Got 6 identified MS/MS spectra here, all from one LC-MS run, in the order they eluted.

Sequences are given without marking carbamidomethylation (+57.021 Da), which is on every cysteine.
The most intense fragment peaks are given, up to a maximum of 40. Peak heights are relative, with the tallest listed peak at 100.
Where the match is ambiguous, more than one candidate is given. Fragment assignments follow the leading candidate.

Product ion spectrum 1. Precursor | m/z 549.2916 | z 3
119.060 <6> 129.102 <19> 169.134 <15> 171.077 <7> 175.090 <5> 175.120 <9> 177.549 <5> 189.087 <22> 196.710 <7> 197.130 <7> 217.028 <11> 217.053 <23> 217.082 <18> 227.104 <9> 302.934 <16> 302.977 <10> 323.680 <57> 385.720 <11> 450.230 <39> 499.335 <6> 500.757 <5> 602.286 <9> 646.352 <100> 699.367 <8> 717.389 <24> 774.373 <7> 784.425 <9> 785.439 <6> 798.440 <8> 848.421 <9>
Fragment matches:
175.120  y1
450.230  y4
646.352  y6
323.680  y6 2+
717.389  y7
848.421  y8
217.082  b2
699.367  b6
798.440  b7
500.757  b9 2+
189.087  a2
169.134  PV-CO internal
197.130  PV internal
227.104  PE internal
Candidate: SEKKPEVMAPVSSTR (near certain, 99%)
Explained intensity: 68% | Backbone bonds with an ion: 7 of 14 | Protein's organism: Homo sapiens | Specificity: one end was not made by the enzyme | Residues the ladder does not order: S1-E2, K3-E6, P10-V11, S12-T14

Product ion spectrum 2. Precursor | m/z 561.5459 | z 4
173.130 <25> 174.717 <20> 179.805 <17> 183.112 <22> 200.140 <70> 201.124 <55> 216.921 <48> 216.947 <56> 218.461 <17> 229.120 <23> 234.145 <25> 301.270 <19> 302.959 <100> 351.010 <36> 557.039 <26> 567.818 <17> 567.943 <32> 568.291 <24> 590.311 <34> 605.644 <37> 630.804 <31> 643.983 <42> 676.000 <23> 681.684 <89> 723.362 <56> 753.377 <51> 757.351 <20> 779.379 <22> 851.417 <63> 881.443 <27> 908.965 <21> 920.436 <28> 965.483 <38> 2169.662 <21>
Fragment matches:
234.145  y2
590.311  y5
753.377  y6
881.443  y7
630.804  y11 2+
723.362  y13 2+
851.417  y16 2+
567.943  y16 3+
605.644  y17 3+
965.483  y18 2+
643.983  y18 3+
681.684  y19 3+
200.140  b2
183.112  b2-NH3
557.039  precursor-NH3 4+
201.124  LD-CO internal
229.120  LD internal
Candidate: AKLDLGAQGKGQGHQYELNSK picked at isotope +1 (near certain, 99%)
Explained intensity: 58% | Backbone bonds with an ion: 10 of 20 | Protein's organism: Homo sapiens | Residues the ladder does not order: A1-K2, G6-Q8, G9-K10, G11-H14, E17-N19, S20-K21

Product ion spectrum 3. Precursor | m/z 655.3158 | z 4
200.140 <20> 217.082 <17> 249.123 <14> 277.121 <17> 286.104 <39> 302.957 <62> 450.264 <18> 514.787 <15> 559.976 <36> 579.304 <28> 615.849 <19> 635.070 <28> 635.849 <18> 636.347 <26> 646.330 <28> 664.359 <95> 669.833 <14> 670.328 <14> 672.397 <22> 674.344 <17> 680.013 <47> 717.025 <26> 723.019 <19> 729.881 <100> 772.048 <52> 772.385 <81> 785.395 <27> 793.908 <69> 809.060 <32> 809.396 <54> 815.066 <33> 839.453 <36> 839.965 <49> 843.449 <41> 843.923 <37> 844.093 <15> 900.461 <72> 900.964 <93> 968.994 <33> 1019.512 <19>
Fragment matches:
672.397  y5
450.264  y7 2+
514.787  y8 2+
579.304  y9 2+
635.849  y10 2+
664.359  y11 2+
729.881  y12 2+
793.908  y13 2+
843.449  y14 2+
900.461  y15 2+
968.994  y16 2+
646.330  y16 3+
1019.512  y17 2+
680.013  y17 3+
723.019  y18 3+
772.048  y19 3+
815.066  y20 3+
785.395  y13-NH3 2+
286.104  b3-H2O
217.082  SE internal
249.123  EF-CO internal
277.121  EF internal
636.347  y10 2+ 13C
772.385  y19 3+ 13C
900.964  y15 2+ 13C
Candidate: SSEFETHNVQMGLEEVQNINRR picked at isotope +1 (near certain, 99%)
Explained intensity: 69% | Backbone bonds with an ion: 15 of 21 | Protein's organism: Homo sapiens | Residues the ladder does not order: V16-Q17, N18-R22

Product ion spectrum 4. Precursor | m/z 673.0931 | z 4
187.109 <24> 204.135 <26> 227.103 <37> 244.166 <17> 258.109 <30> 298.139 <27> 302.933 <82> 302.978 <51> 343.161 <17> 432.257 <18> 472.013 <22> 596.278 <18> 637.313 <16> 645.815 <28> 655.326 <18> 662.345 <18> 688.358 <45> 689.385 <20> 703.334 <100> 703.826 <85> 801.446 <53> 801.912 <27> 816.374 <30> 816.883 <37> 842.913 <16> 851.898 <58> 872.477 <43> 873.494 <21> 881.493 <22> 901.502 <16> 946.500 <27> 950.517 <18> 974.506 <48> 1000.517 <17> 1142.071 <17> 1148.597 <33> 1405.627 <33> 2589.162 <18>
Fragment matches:
204.135  y2
688.358  y6
801.446  y7
872.477  y8
662.345  b6
596.278  b11 2+
645.815  b12 2+
1405.627  b13
703.334  b13 2+
816.374  b15 2+
851.898  b16 2+
1000.517  b19 2+
187.109  y2-NH3
637.313  b12-NH3 2+
227.103  PE internal
258.109  EQ internal
298.139  PEA internal
Candidate: SPSPRHPDVSMVDPEALAIEQNLGK picked at isotope +2 (very likely, 90%)
Explained intensity: 49% | Backbone bonds with an ion: 10 of 24 | Protein's organism: Homo sapiens | Residues the ladder does not order: S1-H6, P7-M11, P14-E15, E20-L23, G24-K25

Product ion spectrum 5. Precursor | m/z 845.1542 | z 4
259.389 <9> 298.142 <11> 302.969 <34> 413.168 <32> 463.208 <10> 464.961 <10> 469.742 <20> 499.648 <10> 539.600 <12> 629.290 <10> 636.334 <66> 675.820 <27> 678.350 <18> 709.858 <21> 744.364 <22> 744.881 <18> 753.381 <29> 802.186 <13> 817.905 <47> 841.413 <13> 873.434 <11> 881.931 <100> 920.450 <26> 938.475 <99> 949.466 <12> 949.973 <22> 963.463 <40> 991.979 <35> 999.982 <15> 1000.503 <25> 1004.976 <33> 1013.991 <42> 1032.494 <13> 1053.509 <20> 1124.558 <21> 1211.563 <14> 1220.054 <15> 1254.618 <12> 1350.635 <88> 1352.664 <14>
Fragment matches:
678.350  y5
841.413  y6
938.475  y7
469.742  y7 2+
1053.509  y8
1124.558  y9
1350.635  y11
675.820  y11 2+
873.434  b7
636.334  b11 2+
709.858  b12 2+
753.381  b13 2+
817.905  b14 2+
881.931  b15 2+
963.463  b16 2+
1013.991  b17 2+
1220.054  b21 2+
920.450  y7-H2O
1254.618  b11-NH3
744.364  b13-H2O 2+
1004.976  b17-H2O 2+
1211.563  b21-NH3 2+
298.142  PEA internal
413.168  PEAD internal
Candidate: RQPYGRDALVDFSEQYTPEADPYFIQDR picked at isotope +1 (very likely, 90%)
Explained intensity: 76% | Backbone bonds with an ion: 13 of 27 | Protein's organism: Homo sapiens | Residues the ladder does not order: R1-D7, A8-D11, P18-E19, F24-R28

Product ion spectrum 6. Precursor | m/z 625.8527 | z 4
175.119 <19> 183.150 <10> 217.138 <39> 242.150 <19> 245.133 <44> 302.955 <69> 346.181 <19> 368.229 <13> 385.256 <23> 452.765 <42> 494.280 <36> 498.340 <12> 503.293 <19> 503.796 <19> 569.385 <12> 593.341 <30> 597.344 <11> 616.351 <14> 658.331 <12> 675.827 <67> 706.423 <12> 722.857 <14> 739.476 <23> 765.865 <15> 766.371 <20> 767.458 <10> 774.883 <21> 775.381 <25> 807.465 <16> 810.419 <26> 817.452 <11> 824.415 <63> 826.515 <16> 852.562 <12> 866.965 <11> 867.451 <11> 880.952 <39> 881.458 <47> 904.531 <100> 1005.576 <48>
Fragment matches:
175.119  y1
385.256  y3
498.340  y4
569.385  y5
739.476  y7
852.562  y8
675.827  b10 2+
774.883  b12 2+
824.415  b13 2+
880.952  b14 2+
368.229  y3-NH3
765.865  b12-H2O 2+
766.371  b12-NH3 2+
242.150  LGA internal
775.381  b12 2+ 13C
881.458  b14 2+ 13C
Candidate: AHRDWYHRIDPTVLLGALPLR picked at isotope +1 (very likely, 90%)
Explained intensity: 40% | Backbone bonds with an ion: 8 of 20 | Protein's organism: Homo sapiens | Residues the ladder does not order: A1-D10, P11-T12, L15-G16, P19-L20

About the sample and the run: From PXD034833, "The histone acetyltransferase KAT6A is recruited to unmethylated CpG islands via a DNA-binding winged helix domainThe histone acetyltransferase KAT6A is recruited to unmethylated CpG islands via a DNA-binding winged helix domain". The sample derives from Homo sapiens. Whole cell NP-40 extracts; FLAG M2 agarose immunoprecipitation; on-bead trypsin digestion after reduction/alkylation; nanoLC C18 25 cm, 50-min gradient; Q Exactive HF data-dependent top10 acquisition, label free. Experimental condition: strain: HEK293; material: cells; extract: FLAG immunoprecipitation. Proteolytic enzyme: trypsin. The instrument in this experiment was Q Exactive HF; ions were fragmented by HCD.